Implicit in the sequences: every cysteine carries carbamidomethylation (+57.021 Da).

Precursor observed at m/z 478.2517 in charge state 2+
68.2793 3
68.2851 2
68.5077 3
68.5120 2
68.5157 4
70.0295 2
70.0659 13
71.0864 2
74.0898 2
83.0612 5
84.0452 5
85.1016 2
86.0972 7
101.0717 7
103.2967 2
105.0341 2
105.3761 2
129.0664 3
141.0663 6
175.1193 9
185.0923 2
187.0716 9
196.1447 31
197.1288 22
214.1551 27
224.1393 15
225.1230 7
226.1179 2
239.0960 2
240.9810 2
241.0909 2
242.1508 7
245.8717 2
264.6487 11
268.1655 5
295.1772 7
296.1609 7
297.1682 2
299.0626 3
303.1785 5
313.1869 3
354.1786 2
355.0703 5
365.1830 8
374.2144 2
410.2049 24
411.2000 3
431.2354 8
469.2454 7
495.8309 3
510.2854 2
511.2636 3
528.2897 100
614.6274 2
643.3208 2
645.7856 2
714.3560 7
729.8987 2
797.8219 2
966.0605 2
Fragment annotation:
| m/z | ion |
|---|---|
| 175.1193 | y1 |
| 303.1785 | y2 |
| 374.2144 | y3 |
| 431.2354 | y4 |
| 528.2897 | y5 |
| 264.6487 | y5²⁺ |
| 643.3208 | y6 |
| 714.3560 | y7 |
| 242.1508 | b2 |
| 313.1869 | b3 |
| 511.2636 | y5-NH3 |
| 224.1393 | b2-H2O |
| 225.1230 | b2-NH3 |
| 295.1772 | b3-H2O |
| 296.1609 | b3-NH3 |
| 410.2049 | b4-H2O |
| 101.0717 | a1 |
| 214.1551 | a2 |
| 469.2454 | p-H2O²⁺ |
| 129.0664 | int GA |
| 187.0716 | int AD |
| 226.1179 | int PGA |
| 354.1786 | int PGAQ |
| 70.0659 | Imm-P |
| 84.0452 | Imm-Q-NH3 |
| 86.0972 | Imm-L/I |
First choice: QLADPGAQR, probability 0.99
Mods: none
Molecular formula: C39H66N14O14
Monoisotopic mass: 954.4883 Da
Precursor mass error: +0.6 ppm
Intensity explained: 68%
Bonds covered: 7 of 8
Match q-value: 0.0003
Organism: Chlamydomonas reinhardtii
Order taken from the database: Q1-L2

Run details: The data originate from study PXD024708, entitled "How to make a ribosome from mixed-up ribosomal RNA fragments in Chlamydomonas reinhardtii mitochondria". Sample source (organism): Chlamydomonas reinhardtii. Digestion: trypsin. Mass spectrometer used: Q Exactive.